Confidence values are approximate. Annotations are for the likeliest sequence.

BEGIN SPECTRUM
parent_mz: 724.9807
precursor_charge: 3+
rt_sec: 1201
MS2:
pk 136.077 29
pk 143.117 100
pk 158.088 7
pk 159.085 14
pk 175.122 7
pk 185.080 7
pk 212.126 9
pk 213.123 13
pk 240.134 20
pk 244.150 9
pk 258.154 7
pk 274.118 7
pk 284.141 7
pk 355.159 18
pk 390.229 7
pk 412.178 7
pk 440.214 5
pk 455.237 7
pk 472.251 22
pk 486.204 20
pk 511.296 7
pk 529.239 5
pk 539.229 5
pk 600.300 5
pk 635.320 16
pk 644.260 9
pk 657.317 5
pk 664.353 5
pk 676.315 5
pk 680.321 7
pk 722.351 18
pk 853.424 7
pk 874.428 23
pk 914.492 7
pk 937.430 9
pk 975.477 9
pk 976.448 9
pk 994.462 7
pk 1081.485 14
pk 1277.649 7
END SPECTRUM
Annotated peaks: 472.251 -> y4 | 635.320 -> y5 +Y | 722.351 -> y6 +S | 937.430 -> y8 +NT | 994.462 -> y9 +G | 1081.485 -> y10 +S | 976.448 -> y9-H2O | 136.077 -> immonium Y
Hits:
1. GEYPSWDAWSGNTSYPAER (90%)
Modifications: none
Precursor error: +0.8 ppm
Intensity explained: 25%
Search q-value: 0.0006
Source protein: Beta-crystallin A4 (CRYBA4, P11842)
Species: Bos taurus
Order taken from the database: G1-W9, N12-T13, P16-R19

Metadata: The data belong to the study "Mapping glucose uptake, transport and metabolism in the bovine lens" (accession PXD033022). Organism of origin: Bos taurus. Digestion was done with trypsin. Acquisition instrument: TripleTOF 5600.